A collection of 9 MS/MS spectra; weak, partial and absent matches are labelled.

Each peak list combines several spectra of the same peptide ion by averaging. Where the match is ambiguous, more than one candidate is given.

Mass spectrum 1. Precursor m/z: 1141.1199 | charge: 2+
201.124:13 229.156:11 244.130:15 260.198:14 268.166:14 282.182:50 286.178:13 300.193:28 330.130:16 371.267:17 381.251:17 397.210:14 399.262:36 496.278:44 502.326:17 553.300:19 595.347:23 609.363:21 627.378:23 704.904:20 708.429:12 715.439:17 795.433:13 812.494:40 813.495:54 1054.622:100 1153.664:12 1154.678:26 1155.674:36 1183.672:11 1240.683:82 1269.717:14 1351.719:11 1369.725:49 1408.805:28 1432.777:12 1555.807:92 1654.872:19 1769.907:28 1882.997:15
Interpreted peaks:
260.20 → y2 +LK
502.33 → y4 +EL
715.44 → y6 +NV
1054.62 → y9 +PEL
1183.67 → y10 +E
1240.68 → y11 +G
1369.73 → y12 +E
1555.81 → y13 +W
1654.87 → y14 +V
1769.91 → y15 +D
1883.00 → y16 +L
201.12 → b2 +LS
300.19 → b3 +V
399.26 → b4 +V
627.38 → b6 +LD
1351.72 → y12-H2O
282.18 → b3-H2O
381.25 → b4-H2O
609.36 → b6-H2O
708.43 → b7-H2O
371.27 → a4
268.17 → int SVV-H2O
286.18 → int SVV
553.30 → int PELNV
Top hit: LSVVLDVWEGEPELNVELLK 0.99

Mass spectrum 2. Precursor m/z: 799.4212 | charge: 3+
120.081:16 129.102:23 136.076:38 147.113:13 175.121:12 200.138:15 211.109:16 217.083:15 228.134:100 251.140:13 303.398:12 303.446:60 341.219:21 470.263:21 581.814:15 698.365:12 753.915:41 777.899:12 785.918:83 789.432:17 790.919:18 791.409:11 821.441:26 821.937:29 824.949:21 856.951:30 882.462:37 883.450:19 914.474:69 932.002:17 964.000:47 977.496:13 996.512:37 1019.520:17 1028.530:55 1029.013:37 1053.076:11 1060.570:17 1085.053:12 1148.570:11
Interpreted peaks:
175.12 → y1 +R
581.81 → y9^2
785.92 → y13^2
821.44 → y14^2 +A
856.95 → y15^2 +A
914.47 → y16^2 +D
964.00 → y17^2 +V
1028.53 → y18^2 +E
1085.05 → y19^2 +I
228.13 → b2 +LN
341.22 → b3 +I
470.26 → b4 +E
753.92 → y13-CH4SO^2
789.43 → y14-CH4SO^2
824.95 → y15-CH4SO^2
882.46 → y16-CH4SO^2
932.00 → y17-CH4SO^2
996.51 → y18-CH4SO^2
1019.52 → y18-H2O^2
1053.08 → y19-CH4SO^2
211.11 → b2-NH3
200.14 → a2
821.94 → y14^2 isotope
Top hit: LNIEVDAAPPVDLTRVLEEM(ox)R 0.90

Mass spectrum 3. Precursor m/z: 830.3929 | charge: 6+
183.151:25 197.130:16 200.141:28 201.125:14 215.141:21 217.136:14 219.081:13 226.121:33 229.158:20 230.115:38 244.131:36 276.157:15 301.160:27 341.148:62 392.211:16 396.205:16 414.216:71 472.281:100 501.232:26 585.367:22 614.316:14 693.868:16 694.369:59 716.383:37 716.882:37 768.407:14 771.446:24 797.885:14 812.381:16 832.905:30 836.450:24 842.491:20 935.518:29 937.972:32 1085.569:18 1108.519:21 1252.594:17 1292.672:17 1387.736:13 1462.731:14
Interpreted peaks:
414.22 → b3 +LYH
768.41 → b7
832.91 → b14^2
937.97 → b16^2 +PI
396.21 → b3-H2O
1252.59 → b11-H2O
Top hit: LYHPISGIEMEWHAPIPQDMVELIEEMRADFEEHKDEVDWL 0.60 or something unlisted 0.40

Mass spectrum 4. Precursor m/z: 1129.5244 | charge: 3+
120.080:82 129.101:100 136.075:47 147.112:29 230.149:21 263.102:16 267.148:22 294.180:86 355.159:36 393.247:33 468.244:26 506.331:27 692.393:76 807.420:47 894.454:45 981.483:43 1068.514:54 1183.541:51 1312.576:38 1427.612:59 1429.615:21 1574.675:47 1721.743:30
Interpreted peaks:
147.11 → y1 +K
294.18 → y2 +F
393.25 → y3 +V
506.33 → y4 +L
692.39 → y6 +GE
807.42 → y7 +N(deam)
894.45 → y8 +S
981.48 → y9 +S
1068.51 → y10 +S
1183.54 → y11 +D
1312.58 → y12 +E
1427.61 → y13 +D
1574.68 → y14 +F
1721.74 → y15 +F
129.10 → y1-H2O
230.15 → int TK
263.10 → int FD
355.16 → int PEQ
468.24 → int PEQL
120.08 → imm F
136.08 → imm Y
Top hit: LTKPEQLTGFNSEGYFFDEDSSSN(deam)GELVFK 0.90

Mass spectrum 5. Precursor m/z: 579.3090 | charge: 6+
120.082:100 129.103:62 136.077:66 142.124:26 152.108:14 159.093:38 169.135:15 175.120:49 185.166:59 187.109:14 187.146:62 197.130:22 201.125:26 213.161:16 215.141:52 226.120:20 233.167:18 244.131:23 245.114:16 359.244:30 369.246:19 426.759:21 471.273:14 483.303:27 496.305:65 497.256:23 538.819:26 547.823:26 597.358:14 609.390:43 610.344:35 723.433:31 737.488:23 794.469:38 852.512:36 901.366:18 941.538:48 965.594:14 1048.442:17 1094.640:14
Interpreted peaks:
175.12 → y1 +R
359.24 → y3 +AL
496.31 → y4 +H
609.39 → y5 +L
737.49 → y6 +K
369.25 → y6^2
852.51 → y7 +D
426.76 → y7^2
965.59 → y8 +I
483.30 → y8^2
1094.64 → y9 +E
547.82 → y9^2
597.36 → y10^2 +V
215.14 → b2 +LT
538.82 → y9-H2O^2
197.13 → b2-H2O
187.15 → a2
185.17 → int VL-CO
201.13 → int VT
213.16 → int VL
244.13 → int DK
136.08 → imm Y
159.09 → imm W
Top hit: LTQDVLDIAREHHWVTYAEVEIDKLHALR 0.90

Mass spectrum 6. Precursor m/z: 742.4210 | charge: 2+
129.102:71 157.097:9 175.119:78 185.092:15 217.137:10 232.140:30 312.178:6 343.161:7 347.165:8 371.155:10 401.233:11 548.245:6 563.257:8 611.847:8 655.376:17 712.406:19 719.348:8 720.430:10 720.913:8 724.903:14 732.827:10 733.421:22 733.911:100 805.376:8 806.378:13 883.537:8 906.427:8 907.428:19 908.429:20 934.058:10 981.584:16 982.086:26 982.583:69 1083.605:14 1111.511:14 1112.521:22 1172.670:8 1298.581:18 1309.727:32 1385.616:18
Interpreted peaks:
175.12 → y1 +R
312.18 → y2 +H
1083.61 → y9
401.23 → b3 +MIR
1172.67 → b10
1309.73 → b11 +H
655.38 → b11^2
611.85 → y10-NH3^2
217.14 → a2
733.42 → p-H2O^2
733.91 → p-NH3^2
Top hit: MIRTMLQGKLHR 0.90

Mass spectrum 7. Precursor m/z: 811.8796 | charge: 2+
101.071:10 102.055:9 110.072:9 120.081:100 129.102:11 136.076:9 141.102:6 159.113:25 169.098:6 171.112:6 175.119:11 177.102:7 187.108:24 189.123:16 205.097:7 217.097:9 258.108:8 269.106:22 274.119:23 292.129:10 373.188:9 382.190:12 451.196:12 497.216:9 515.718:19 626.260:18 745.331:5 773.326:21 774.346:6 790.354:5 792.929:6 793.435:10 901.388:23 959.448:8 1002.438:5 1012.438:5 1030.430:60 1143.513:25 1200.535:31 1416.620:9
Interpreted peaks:
189.12 → y2 +VA
269.11 → b2 +MH
382.19 → b3 +I
497.22 → b4 +D
626.26 → b5 +E
773.33 → b6 +F
901.39 → b7 +Q
451.20 → b7^2
1030.43 → b8 +E
515.72 → b8^2
1143.51 → b9 +L
1200.54 → b10 +G
171.11 → y2-H2O
1416.62 → b12-H2O
745.33 → a6
1002.44 → a8
159.11 → int SV-CO
169.10 → int SV-H2O
177.10 → int GF-CO
187.11 → int SV
205.10 → int GF
258.11 → int QE
274.12 → int GFS-H2O
292.13 → int GFS
101.07 → imm Q
102.06 → imm E
110.07 → imm H
120.08 → imm F
Top hit: MHIDEFQELGFSVA 0.99

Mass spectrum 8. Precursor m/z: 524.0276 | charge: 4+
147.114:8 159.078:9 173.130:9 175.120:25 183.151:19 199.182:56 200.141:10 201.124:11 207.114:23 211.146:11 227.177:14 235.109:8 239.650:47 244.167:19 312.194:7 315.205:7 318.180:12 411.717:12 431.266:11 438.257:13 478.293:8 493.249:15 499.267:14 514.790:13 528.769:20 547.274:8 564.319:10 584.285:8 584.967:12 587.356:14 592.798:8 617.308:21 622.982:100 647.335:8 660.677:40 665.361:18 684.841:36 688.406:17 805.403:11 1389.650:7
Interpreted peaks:
175.12 → y1 +R
478.29 → y3 +FR
239.65 → y3^2
411.72 → y7^2
493.25 → y8^2 +Y
528.77 → y9^2 +A
592.80 → y10^2 +Q
684.84 → y12^2 +PS
547.27 → y14^3 +RD
584.97 → y15^3 +I
622.98 → y16^3 +N
660.68 → y17^3 +L
227.18 → b2 +LL
647.34 → y5-NH3
805.40 → y7-NH3
584.29 → y10-NH3^2
199.18 → a2
159.08 → int SA
207.11 → int AY-CO
235.11 → int AY
499.27 → int NIRD
Top hit: LLNIRDPSQAYSAADFRR 0.99

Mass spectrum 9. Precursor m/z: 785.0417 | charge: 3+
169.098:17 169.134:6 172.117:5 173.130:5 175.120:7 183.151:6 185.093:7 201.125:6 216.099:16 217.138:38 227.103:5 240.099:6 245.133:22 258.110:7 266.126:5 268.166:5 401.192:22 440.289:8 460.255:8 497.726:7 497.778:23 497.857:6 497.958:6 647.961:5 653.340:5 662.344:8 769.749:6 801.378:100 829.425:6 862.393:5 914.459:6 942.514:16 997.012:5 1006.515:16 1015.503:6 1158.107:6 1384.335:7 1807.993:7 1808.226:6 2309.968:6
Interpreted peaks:
175.12 → y1 +R
460.26 → y4 +VAD
801.38 → y7 +PED
401.19 → y7^2
914.46 → y8 +L
1015.50 → y9 +T
245.13 → b2 +MI
829.43 → b7
942.51 → b8 +I
217.14 → a2
227.10 → int PE
Top hit: MIEADRLIS(ph)AGTTLPEDVADR 0.60 or MIEADRLISAGT(ph)TLPEDVADR 0.30 or something unlisted 0.10
Localization is not certain.

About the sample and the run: Organism of origin: Escherichia coli. The spectra were recorded with HCD fragmentation.